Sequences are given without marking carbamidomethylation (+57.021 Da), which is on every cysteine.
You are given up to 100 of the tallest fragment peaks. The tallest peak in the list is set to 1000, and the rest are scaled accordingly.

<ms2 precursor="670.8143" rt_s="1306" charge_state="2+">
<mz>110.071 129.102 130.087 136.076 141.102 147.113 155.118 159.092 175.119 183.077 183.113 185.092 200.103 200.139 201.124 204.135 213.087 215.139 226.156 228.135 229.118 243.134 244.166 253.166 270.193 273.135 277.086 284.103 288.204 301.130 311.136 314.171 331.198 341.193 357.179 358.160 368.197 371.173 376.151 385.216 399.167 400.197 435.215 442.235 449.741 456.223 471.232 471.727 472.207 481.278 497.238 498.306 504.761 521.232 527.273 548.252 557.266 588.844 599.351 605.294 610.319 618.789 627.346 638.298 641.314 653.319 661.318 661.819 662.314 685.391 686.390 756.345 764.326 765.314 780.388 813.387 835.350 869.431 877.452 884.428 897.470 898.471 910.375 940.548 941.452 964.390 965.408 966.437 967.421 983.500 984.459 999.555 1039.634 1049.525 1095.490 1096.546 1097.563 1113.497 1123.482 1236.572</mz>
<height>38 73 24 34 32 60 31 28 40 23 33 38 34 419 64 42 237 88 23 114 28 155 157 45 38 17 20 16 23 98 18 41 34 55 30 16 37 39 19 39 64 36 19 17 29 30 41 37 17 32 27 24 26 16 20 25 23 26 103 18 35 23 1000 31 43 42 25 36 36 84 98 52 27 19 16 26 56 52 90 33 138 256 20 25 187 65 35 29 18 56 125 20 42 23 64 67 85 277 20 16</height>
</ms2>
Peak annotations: 147.113 is y1 +K, 204.135 is y2 +G, 341.193 is y3 +H, 527.273 is y4 +W, 641.314 is y5 +N, 756.345 is y6 +D, 869.431 is y7 +L, 435.215 is y7++, 984.459 is y8 +D, 1113.497 is y9 +E, 228.135 is b2 +NI, 357.179 is b3 +E, 472.207 is b4 +D, 129.102 is y1-H2O, 130.087 is y1-NH3, 966.437 is y8-H2O, 967.421 is y8-NH3, 1095.490 is y9-H2O, 548.252 is y9-H2O++, 200.139 is a2, 661.819 is p-H2O++, 662.314 is p-NH3++, 358.160 is internal IED, 110.071 is imm H, 159.092 is imm W
Top hit: NIEDLDNWHGK, firm
Elemental formula: C58H85N17O20; Monoisotopic mass: 1339.6157 Da; Intensity explained: 27%; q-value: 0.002; Neutral mass: 1339.614 Da

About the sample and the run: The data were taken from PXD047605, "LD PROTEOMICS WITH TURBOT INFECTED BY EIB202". Organism(s): Scophthalmus maximus. The peptides come from proteins digested with trypsin. Instrument: Q Exactive HF; fragmentation: HCD.